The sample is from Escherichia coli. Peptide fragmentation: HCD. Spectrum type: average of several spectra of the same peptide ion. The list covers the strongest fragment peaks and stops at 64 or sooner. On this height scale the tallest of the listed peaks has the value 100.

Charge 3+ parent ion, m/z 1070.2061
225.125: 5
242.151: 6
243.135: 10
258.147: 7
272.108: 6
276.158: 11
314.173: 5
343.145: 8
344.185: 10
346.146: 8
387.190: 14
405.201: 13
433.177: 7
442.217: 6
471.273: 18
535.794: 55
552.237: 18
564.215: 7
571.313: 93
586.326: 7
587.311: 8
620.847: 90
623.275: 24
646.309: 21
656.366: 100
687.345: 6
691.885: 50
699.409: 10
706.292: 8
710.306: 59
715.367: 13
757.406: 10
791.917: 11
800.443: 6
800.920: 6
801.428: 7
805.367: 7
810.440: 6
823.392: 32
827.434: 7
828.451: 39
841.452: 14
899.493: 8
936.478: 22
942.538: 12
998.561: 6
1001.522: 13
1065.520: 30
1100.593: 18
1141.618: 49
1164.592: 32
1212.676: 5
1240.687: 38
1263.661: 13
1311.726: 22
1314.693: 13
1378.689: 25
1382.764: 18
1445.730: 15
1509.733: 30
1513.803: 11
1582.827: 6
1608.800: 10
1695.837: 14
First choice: [+42.0106]-SITKDQIIEAVAAMSVMDVVELISAM[+15.9949]EEK
Estimated probability: 0.99
Calculated mass: 3207.5965 Da
Matched intensity: 91%
Bond coverage: 25 of 28
Protein's organism: Escherichia coli
Order not fixed by the main ion series: S1-I2, K4-D5, E28-K29
Annotated peaks:
276.158	y2
405.201	y3
552.237	y4
623.275	y5
710.306	y6
823.392	y7
936.478	y8
1065.520	y9
1164.592	y10
1263.661	y11
1378.689	y12
1509.733	y13
1608.800	y14
1695.837	y15
243.135	b2
344.185	b3
587.311	b5
715.367	b6
828.451	b7
471.273	b8²⁺
535.794	b9²⁺
1141.618	b10
571.313	b10²⁺
1240.687	b11
620.847	b11²⁺
1311.726	b12
656.366	b12²⁺
1382.764	b13
691.885	b13²⁺
1513.803	b14
757.406	b14²⁺
800.920	b15²⁺
258.147	y2-H2O
387.190	y3-H2O
646.309	y6-CH4SO
1001.522	y9-CH4SO
1100.593	y10-CH4SO
1314.693	y12-CH4SO
1445.730	y13-CH4SO
225.125	b2-H2O
810.440	b7-H2O
1582.827	b15-H2O
791.917	b15-H2O²⁺
841.452	b16-H2O²⁺
242.151	int(QI)
314.173	int(IEA)
346.146	int(VMD)
433.177	int(SVMD)
801.428	b15²⁺ iso1